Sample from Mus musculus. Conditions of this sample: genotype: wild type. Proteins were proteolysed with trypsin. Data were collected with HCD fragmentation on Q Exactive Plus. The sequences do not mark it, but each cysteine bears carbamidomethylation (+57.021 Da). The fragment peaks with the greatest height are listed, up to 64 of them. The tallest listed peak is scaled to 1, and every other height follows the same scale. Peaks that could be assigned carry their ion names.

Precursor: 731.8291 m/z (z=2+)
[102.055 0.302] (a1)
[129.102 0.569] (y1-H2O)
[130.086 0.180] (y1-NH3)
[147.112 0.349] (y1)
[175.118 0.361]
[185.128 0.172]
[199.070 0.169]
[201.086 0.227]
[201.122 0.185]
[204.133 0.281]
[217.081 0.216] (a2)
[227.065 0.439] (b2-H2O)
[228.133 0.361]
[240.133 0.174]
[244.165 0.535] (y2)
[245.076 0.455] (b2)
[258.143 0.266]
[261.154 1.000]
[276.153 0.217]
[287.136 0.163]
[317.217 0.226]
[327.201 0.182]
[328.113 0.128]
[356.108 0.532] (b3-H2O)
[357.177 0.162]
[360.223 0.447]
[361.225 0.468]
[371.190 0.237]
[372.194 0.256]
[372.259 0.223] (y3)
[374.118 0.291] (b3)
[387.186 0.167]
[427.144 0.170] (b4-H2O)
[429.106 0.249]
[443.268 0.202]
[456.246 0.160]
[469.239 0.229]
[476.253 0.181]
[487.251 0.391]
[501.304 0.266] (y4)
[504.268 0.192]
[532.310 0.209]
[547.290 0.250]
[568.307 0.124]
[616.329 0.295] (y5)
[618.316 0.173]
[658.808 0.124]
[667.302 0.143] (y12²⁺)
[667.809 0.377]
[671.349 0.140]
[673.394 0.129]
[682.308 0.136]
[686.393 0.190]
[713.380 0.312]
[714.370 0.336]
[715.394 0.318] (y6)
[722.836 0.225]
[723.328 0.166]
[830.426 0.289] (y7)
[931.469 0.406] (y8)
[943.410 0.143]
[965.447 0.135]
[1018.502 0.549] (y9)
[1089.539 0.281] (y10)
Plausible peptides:
  EDEASTDVDEKPK | 99%
Mods: none | Formula: C59H95N15O28 | Monoisotopic mass: 1461.6471 Da | Mass error: -2.4 ppm | Intensity explained: 39% | Bond coverage: 12 of 12 | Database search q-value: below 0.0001 | From protein: Monocarboxylate transporter 1 (Slc16a1, P53986) | Precursor neutral mass: 1461.644 Da | Stretches of unproven order: none